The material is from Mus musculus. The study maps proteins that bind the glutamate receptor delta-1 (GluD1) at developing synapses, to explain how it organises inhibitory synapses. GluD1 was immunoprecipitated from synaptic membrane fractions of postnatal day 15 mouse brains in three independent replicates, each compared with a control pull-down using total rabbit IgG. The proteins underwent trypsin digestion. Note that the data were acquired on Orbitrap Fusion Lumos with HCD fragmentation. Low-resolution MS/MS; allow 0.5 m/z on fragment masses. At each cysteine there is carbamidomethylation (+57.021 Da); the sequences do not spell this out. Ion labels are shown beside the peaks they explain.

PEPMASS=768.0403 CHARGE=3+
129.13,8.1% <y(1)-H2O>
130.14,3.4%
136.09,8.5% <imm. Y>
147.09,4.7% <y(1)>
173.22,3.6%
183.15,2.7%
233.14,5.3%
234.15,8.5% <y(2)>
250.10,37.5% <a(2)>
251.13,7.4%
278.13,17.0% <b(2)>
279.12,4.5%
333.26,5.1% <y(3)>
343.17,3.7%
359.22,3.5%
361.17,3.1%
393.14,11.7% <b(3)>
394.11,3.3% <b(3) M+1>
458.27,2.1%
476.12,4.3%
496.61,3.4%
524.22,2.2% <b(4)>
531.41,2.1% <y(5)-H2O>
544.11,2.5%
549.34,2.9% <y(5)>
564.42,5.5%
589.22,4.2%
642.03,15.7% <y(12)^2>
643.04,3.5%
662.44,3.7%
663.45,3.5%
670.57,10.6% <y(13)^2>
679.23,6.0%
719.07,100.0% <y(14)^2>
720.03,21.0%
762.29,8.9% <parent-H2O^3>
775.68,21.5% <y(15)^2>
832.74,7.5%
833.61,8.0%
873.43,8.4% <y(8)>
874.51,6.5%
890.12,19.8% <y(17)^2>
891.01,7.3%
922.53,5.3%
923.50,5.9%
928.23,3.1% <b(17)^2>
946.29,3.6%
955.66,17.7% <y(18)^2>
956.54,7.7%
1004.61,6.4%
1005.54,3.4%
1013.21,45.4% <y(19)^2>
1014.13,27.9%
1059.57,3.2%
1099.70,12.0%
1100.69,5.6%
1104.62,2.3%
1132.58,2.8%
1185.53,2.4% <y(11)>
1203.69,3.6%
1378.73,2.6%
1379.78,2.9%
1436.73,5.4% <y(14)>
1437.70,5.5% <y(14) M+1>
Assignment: NYDMNDLPGPPSKPQVTDVSK
Match probability: 99%
Not ruled out: none
Chemical formula: C99H156N26O35S | Calculated monoisotopic mass: 2301.0947 Da | Precursor error: +1.9 ppm | Intensity explained: 63% | Backbone bonds with an ion: 14 of 20 | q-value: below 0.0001 | Source protein: Roundabout homolog 2 (Robo2, Q7TPD3) | Order taken from the database: N1-Y2, N5-D6, P11-K13, P14-V16